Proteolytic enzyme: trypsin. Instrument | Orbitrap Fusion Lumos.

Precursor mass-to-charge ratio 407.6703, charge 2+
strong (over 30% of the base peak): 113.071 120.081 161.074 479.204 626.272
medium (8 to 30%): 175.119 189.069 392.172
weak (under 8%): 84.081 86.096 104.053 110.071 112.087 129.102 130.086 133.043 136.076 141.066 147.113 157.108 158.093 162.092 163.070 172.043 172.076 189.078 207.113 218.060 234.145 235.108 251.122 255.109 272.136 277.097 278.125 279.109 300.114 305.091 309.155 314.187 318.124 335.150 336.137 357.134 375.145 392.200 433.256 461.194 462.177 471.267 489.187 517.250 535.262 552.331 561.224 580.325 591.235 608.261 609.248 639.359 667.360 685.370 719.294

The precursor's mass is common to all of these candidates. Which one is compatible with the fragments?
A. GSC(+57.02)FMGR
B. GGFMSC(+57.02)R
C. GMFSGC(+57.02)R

Best fit: C

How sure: 0.99
Peaks accounted for: immonium M (104.05), immonium R-NH3 (112.09), immonium F (120.08), immonium C(cam) (133.04), y1-H2O (157.11), y1-NH3 (158.09), a2 (161.07), y1 (175.12), b2 (189.07), int(FS-CO) (207.11), int(GC(+57.02)) (218.06), int(FS) (235.11), int(SGC(+57.02)) (305.09), b3-H2O (318.12), y2 (335.15), b3 (336.14), y3-NH3 (375.15), y3 (392.17), y4-H2O (461.19), b5-H2O (462.18), y4 (479.20), y5-H2O (608.26), y5-NH3 (609.25), y5 (626.27)